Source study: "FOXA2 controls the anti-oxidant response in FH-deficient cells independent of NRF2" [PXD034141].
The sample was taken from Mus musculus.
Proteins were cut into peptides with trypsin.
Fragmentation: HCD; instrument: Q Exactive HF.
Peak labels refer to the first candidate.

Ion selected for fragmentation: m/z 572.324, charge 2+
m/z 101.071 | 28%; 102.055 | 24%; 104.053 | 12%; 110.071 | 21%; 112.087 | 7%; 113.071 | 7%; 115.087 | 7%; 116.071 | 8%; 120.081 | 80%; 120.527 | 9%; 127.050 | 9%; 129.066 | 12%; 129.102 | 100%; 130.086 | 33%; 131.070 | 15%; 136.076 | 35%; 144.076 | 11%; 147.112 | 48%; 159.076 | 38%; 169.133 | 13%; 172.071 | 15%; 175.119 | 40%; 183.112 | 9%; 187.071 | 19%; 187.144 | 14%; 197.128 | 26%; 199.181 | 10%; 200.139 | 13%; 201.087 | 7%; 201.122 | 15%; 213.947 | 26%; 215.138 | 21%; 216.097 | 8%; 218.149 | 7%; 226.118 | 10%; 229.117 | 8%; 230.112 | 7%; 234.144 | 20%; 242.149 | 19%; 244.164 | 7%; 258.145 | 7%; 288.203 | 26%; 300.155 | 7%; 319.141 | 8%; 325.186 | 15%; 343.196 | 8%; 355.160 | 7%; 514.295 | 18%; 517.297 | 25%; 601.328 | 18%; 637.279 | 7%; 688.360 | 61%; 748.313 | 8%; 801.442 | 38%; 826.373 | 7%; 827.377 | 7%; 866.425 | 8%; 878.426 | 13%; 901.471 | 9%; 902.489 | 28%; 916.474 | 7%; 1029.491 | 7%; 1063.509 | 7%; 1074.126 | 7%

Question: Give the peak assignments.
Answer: a2 at 101.071, immonium E at 102.055, immonium R-NH3 at 112.087, b2 at 129.066, y1 at 175.119, b3 at 242.149, y2 at 288.203, b4-H2O at 325.186, b4 at 343.196, y4 at 514.295, y5 at 601.328, y6 at 688.360, y7 at 801.442, y8 at 902.489

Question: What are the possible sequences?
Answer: GALTLSSPEIR, almost certain, 99%

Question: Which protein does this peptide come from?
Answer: Exosome complex exonuclease RRP44 (Dis3, Q9CSH3), residues 628 to 638.

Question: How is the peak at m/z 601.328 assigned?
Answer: It is y5 at m/z 601.328: the last 5 residues (SPEIR), charge 1+.